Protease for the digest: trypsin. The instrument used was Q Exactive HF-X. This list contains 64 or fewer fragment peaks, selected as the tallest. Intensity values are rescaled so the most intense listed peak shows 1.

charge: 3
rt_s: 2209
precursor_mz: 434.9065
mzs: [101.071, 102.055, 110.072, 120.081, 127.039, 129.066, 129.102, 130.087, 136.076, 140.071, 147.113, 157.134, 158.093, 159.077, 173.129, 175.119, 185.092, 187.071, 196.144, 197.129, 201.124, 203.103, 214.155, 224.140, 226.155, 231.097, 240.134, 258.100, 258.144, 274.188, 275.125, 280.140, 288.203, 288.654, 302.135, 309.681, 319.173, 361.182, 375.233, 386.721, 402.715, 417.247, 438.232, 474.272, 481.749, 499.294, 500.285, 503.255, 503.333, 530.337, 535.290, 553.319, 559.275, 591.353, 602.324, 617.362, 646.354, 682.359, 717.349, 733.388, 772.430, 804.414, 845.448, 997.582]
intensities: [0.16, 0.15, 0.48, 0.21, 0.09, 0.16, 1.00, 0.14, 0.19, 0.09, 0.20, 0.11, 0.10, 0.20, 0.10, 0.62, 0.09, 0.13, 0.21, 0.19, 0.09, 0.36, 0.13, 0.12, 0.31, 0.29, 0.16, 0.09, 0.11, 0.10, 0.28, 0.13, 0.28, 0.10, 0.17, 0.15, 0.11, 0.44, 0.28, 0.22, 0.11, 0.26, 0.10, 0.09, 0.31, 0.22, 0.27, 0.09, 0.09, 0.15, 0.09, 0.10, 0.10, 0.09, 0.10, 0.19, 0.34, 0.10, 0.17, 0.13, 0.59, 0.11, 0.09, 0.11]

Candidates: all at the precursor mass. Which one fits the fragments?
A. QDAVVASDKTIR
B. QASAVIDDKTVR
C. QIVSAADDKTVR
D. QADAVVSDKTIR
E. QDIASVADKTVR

C.

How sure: almost certain
What each peak is: y1 = 175.119, y9²⁺ = 481.749, y3 = 375.233, b5 = 499.294, a1 = 101.071, internal VSA-H2O = 240.134, y5²⁺ = 309.681, y6 = 733.388, a2 = 214.155, b2-H2O = 224.140, y7 = 804.414, internal VSA = 258.144, y7²⁺ = 402.715, y8²⁺ = 438.232, y1-NH3 = 158.093, y2 = 274.188, y4 = 503.333